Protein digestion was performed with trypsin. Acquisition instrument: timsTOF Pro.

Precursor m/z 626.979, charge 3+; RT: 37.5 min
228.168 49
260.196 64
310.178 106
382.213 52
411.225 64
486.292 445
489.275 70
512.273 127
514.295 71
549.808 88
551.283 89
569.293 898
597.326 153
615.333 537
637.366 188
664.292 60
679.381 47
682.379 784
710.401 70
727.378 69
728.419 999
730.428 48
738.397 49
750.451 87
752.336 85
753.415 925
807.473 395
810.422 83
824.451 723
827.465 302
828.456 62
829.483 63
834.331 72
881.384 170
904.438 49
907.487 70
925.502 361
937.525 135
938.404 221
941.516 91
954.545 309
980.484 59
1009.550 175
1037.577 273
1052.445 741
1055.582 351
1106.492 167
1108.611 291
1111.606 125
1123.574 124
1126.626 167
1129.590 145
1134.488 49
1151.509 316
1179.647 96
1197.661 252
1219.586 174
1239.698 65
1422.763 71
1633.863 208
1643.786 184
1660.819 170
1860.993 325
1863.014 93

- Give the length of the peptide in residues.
  It has 16 residues.

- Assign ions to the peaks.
  y2: 260.20
y4: 486.29
y5: 615.33
y6: 728.42
y8: 941.52
y14: 1660.82
y15^2: 904.44
b6: 752.34
b7: 881.38
b8: 938.40
b9: 1052.45
b10: 1151.51
y5-18: 597.33
y6-18: 710.40
y14-17: 1643.79
b10-17: 1134.49

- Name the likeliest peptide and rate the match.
  AFFRDDEGNVLEPEIK
Confidence: 0.99
Likely also present: VKPNPTIGFTAALGTTYK/3 at m/z 627.02, with y2 310.18, y3 411.23, y4 512.27, y5 569.29, b6 637.37, y6 682.38, b7 750.45, y7 753.42, b8 807.47, y8 824.45, y9 925.50, b9 954.55, b10 1055.58, b11 1126.63, y11 1129.59, b12 1197.66